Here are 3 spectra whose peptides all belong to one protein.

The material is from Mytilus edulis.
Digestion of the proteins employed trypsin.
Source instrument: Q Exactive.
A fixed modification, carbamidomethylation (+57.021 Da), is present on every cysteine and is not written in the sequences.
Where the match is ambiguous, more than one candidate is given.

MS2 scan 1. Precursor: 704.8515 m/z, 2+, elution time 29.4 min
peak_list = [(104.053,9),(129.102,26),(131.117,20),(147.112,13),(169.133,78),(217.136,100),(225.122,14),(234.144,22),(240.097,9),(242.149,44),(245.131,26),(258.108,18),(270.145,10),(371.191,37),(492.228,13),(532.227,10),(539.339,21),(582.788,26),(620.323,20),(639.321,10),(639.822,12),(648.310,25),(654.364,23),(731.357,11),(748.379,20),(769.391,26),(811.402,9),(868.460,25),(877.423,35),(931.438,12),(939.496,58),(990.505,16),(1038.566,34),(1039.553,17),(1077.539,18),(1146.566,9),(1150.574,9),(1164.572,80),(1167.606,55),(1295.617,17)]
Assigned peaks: 217.136 (a2); 1164.572 (y10); 877.423 (y7); 245.131 (b2); 129.102 (y1-18); 582.788 (y10^2+); 648.310 (y11^2+); 234.144 (y2); 748.379 (y6); 620.323 (y5); 1077.539 (y9); 258.108 (int EQ); 1295.617 (y11); 990.505 (y8); 147.112 (y1); 492.228 (y4); 731.357 (y6-17); 104.053 (Imm-M); 240.097 (int EQ-18); 1146.566 (y10-18)
Candidate: IMSSLEQKEESK
Chance of being right: 0.99
Apparently also in the isolation window: IQEVAVDDVHRK (2+, m/z 704.88): 242.149 (b2); 371.191 (b3); 539.339 (y4); 654.364 (y5); 769.391 (y6); 868.460 (y7); 939.496 (y8); 1038.566 (y9); 1167.606 (y10)

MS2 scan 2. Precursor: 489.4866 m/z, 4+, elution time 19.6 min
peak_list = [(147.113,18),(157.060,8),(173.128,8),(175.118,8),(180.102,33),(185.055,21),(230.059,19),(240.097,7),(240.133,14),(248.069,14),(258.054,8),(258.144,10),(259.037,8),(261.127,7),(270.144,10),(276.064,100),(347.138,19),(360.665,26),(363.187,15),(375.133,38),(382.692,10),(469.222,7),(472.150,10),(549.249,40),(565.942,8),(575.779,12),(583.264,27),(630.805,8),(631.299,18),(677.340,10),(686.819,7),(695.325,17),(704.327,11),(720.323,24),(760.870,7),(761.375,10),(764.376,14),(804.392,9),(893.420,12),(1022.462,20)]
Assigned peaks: 549.249 (y5); 1022.462 (y9); 147.113 (y1); 631.299 (y11-17^2+); 695.325 (b12-17^2+); 363.187 (y3); 764.376 (y7); 893.420 (y8); 575.779 (y10^2+); 704.327 (y12^2+); 382.692 (y7^2+); 761.375 (y13^2+ 13C); 258.144 (y2-18); 677.340 (y6); 804.392 (y14^2+); 630.805 (y11-18^2+); 261.127 (b2); 760.870 (y13^2+)
Candidate: IM(ox)SSLEQKEESKGESEK
Chance of being right: 0.99

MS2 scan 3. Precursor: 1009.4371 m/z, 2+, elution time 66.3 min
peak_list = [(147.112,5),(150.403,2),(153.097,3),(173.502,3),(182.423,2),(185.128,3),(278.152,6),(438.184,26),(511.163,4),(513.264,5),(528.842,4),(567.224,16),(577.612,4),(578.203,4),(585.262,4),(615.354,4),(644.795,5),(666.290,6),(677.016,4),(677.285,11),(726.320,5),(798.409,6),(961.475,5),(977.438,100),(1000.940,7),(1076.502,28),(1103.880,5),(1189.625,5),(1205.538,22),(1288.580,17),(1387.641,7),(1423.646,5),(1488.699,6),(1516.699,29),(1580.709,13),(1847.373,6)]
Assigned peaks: 977.438 (p-64^2+); 1076.502 (b9); 438.184 (y3); 1205.538 (b10); 1288.580 (b11-64); 567.224 (y4); 1580.709 (b13); 1387.641 (b12-64); 798.409 (b7); 278.152 (y2); 666.290 (y5); 726.320 (b12^2+); 147.112 (y1); 513.264 (b5); 961.475 (b8); 185.128 (b2)
Candidate: LAEQAERYDEM(ox)VECMK
Chance of being right: 0.99

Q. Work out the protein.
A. 14-3-3 protein epsilon (MEDL_53474, A0A8S3UF93).

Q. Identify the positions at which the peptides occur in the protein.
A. LAEQAERYDEMVECMK (13-28), IMSSLEQKEESK (62-73), IMSSLEQKEESKGESEK (62-78).

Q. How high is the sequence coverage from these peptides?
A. Sequence coverage: 33/256 residues, 13%.